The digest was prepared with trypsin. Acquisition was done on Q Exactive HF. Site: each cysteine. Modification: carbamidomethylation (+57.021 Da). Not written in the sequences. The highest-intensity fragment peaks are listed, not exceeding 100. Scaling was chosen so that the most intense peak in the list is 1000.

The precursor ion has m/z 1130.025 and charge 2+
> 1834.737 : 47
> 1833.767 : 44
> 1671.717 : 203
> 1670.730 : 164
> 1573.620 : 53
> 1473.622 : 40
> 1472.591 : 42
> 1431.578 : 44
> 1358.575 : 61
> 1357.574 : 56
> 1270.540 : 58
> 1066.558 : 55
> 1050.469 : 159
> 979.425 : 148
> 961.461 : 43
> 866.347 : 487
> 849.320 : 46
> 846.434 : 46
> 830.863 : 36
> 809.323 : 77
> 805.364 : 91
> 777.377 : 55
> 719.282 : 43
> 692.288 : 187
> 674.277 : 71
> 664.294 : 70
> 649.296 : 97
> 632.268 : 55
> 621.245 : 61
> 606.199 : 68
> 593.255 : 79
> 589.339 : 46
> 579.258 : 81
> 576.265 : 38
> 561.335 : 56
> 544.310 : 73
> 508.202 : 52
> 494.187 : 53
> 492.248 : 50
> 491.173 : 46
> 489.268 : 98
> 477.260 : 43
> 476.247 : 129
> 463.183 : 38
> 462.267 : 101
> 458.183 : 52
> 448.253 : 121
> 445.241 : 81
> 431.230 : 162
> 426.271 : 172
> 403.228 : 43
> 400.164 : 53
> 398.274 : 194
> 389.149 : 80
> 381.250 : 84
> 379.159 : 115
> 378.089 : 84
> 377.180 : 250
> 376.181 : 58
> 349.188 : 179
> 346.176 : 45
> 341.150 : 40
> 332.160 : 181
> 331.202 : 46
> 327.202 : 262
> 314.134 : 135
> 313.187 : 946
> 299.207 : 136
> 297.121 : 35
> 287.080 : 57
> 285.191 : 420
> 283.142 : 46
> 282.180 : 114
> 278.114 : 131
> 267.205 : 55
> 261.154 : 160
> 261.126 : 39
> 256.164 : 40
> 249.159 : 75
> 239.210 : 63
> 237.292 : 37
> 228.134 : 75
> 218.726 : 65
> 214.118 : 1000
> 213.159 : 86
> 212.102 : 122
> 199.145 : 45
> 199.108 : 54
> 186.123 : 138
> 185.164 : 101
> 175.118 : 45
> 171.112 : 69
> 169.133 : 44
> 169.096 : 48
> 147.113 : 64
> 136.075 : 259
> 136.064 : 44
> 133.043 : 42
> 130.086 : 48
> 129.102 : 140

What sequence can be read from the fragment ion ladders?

Since the precursor at m/z 1130.025 has charge 2+, its neutral mass is 2258.035 Da.

Reading the y ions from the C-terminus, with water plus a proton (19.018) as the start:
y1 147.113: +128.095 = K
y2 261.154: +114.041 = N
y3 376.181: +115.027 = D
y4 489.268: +113.087 = L/I
y5 649.296: +160.028 = C(+57.02)
y6 809.323: +160.027 = C(+57.02)
y7 866.347: +57.024 = G
y8 979.425: +113.078 = L/I
y9 1050.469: +71.044 = A
y11 1270.540: +220.071 = possibly G + Y
y12 1357.574: +87.034 = S
y13 1472.591: +115.017 = D
y? 1833.767: +361.176 = an unassigned stretch
From the end of the y ladder to the whole peptide (MH+): 425.28 = an unassigned stretch

b ions: N-terminus first, starting mass one proton (1.007):
b? 214.118: +213.111 = possibly G + R, or N + V
b? 313.187: +99.069 = V
b? 426.271: +113.084 = L/I
b? 589.339: +163.068 = Y

From b 589.339, y 1472.591 and the neutral mass: 198.12 = possibly P + T, or V + V

That gives <213.111>VLY<198.12>DS<220.071>ALGCCLDNK; these steps do not settle the rest. I and L are not distinguished.

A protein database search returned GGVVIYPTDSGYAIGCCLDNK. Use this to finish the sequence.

GGV accounts for the 213.111 gap (calc. 213.111).
PT accounts for the 198.12 gap (calc. 198.100).
GY accounts for the 220.071 gap (calc. 220.085).
Whole peptide: calculated 2258.035 Da, measured 2258.035.

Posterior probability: 99%
Labelled peaks:
mz,ion
214.118,b3
313.187,b4
866.347,y7
285.191,a4
136.075,imm. Y
398.274,a5
426.271,b5
1670.730,y15
261.154,y2
1050.469,y9
979.425,y8
129.102,y1-H2O
186.123,a3
314.134,internal PTD
379.159,internal SGYA
185.164,internal VI-CO
489.268,y4
649.296,y5
213.159,internal VI
378.089,internal GCC
389.149,internal CLD
809.323,y6
171.112,internal IG
147.113,y1
1358.575,y12 isotope
621.245,internal PTDSGY
376.181,y3
1270.540,y11
1357.574,y12
561.335,a6
632.268,y5-NH3
199.108,internal PT
130.086,y1-NH3
589.339,b6
849.320,y7-NH3
491.173,internal IGCC
199.145,internal VV
1833.767,y16
133.043,imm. C(cam)
1472.591,y13
256.164,internal GVV